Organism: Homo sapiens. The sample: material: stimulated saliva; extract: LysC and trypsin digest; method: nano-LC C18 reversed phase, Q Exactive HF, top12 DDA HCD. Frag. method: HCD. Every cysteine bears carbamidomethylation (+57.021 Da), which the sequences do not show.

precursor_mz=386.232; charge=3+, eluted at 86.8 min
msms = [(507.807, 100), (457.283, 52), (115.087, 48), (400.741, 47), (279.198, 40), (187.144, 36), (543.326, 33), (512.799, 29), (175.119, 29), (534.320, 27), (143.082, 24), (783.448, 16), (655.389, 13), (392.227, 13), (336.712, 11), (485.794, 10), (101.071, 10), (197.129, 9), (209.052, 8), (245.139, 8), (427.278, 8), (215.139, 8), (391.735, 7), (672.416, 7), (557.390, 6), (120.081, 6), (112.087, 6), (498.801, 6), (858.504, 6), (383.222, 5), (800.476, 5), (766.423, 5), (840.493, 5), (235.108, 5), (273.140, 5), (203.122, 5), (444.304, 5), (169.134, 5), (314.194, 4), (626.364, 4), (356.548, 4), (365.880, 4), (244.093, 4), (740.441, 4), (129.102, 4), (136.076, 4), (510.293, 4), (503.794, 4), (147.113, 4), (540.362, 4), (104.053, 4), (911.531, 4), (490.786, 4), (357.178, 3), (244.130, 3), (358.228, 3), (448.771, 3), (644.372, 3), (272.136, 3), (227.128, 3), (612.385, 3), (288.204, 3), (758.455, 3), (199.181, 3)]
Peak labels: 175.119 is y1 +R | 444.304 is y3 +IR | 557.390 is y4 +I | 279.198 is y4²⁺ | 672.416 is y5 +D | 336.712 is y5²⁺ | 800.476 is y6 +Q | 400.741 is y6²⁺ | 457.283 is y7²⁺ +L | 507.807 is y8²⁺ +T | 543.326 is y9²⁺ +A | 143.082 is b2 +AA | 244.130 is b3 +T | 314.194 is y2-NH3 | 427.278 is y3-NH3 | 540.362 is y4-NH3 | 655.389 is y5-NH3 | 783.448 is y6-NH3 | 391.735 is y6-H2O²⁺ | 392.227 is y6-NH3²⁺ | 448.771 is y7-NH3²⁺ | 498.801 is y8-H2O²⁺ | 534.320 is y9-H2O²⁺ | 115.087 is a2 | 187.144 is int TL-CO | 197.129 is int TL-H2O | 215.139 is int TL | 244.093 is int QD | 357.178 is int LQD | 101.071 is Q immonium | 112.087 is R-NH3 immonium
Sequences that fit: {"AATLQDIIRR": "99%"}
Mods: none
Calculated mass: 1155.6724 Da
Cleavages seen: 8 of 9
Order taken from the database: I8-R9